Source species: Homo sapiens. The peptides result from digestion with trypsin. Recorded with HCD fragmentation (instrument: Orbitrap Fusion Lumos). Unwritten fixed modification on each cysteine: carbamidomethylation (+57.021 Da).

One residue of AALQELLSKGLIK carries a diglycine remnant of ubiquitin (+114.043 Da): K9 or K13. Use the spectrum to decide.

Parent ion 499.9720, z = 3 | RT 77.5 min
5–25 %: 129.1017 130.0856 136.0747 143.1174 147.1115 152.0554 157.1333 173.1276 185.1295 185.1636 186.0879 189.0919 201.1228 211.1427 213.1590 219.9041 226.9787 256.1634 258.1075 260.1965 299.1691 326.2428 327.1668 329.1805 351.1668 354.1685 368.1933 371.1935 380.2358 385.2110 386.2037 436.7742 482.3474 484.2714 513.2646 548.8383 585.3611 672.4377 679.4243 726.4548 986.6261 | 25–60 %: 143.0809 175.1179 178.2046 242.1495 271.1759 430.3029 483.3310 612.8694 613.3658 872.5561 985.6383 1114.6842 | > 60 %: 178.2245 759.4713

What is seen for y1 at 147.1115, y2 at 260.1965 and y4 at 430.3029 fits K9 and does not fit K13. The peptide is AALQELLSK[GG]GLIK; the site is K9.

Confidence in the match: near certain
Peak annotations: 129.1017 (y1-H2O), 130.0856 (y1-NH3), 143.0809 (b2), 147.1115 (y1), 157.1333 (int(AL-CO)), 173.1276 (int(LS-CO)), 185.1295 (int(AL)), 201.1228 (int(LS)), 242.1495 (int(LQ)), 256.1634 (b3), 258.1075 (int(QE)), 260.1965 (y2), 371.1935 (int(LQE)), 380.2358 (y6(2+)), 430.3029 (y4), 436.7742 (y7(2+)), 484.2714 (int(LQEL)), 513.2646 (b5), 548.8383 (y9-H2O(2+)), 612.8694 (y10-H2O(2+)), 613.3658 (y10-NH3(2+)), 672.4377 (y5), 759.4713 (y6), 872.5561 (y7), 985.6383 (y8), 1114.6842 (y9)